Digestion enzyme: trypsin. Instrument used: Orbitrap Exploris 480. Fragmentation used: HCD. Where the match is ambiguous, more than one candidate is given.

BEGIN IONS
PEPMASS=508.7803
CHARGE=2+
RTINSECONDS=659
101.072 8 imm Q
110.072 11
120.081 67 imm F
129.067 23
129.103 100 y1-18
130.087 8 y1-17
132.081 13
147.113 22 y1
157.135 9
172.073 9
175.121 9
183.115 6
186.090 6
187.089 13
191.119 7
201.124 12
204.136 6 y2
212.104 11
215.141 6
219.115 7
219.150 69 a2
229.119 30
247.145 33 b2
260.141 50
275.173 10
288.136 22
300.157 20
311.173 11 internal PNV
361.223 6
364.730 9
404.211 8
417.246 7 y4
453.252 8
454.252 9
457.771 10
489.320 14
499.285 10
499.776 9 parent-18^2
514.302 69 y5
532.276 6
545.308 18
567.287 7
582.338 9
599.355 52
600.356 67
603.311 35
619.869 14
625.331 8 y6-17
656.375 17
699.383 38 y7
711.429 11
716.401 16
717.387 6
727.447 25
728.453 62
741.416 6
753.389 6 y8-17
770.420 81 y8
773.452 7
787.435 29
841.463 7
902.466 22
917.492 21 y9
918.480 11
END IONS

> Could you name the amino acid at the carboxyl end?
K = lysine.

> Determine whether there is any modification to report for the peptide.
Modifications to report: none.

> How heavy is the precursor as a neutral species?
First m/z − 1.00728, then × 2: 1015.546 Da.

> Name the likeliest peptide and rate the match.
* VFAGQPNVGK	very strong, 99%
Likely also present: LDALAQEGAK (2+), giving 229.119 = b2; 275.173 = y3; 300.157 = b3; 532.276 = y5; 603.311 = y6; 716.401 = y7; 787.435 = y8; 902.466 = y9